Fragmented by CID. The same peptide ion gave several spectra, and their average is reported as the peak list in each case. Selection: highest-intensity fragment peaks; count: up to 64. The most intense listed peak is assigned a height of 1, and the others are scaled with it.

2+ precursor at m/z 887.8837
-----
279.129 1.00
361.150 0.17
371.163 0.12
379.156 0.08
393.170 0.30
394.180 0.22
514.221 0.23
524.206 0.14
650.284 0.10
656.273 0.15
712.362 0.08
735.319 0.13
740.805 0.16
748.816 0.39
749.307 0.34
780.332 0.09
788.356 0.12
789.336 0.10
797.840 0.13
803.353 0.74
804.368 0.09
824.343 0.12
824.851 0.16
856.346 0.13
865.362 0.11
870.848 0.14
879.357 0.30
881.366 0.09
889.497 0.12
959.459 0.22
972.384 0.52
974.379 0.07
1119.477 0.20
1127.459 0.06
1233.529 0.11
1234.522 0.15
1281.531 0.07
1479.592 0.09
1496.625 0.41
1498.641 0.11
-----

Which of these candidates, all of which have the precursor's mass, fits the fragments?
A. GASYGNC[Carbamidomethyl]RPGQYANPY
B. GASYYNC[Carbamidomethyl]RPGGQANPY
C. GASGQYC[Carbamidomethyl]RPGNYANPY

Selected: B, GASYYNC[Carbamidomethyl]RPGGQANPY. b and y ions matched in the spectrum: 7 for A, 12 for B and 6 for C.

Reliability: near certain, 99%
Peak annotations: y2 279.129; y8 803.353; b8 972.384; b14 1496.625; b14²⁺ 748.816; b14²⁺ 13C 749.307; p-NH3²⁺ 879.357; y3 393.170; y9 959.459; y10 1119.477; b4-H2O 361.150; b6 656.273; y11 13C 1234.522; b5-H2O 524.206; int(GQAN) 371.163; b15-H2O²⁺ 788.356; y11 1233.529; b14-NH3 1479.592; y13²⁺ 780.332; y8 13C 804.368; b4 379.156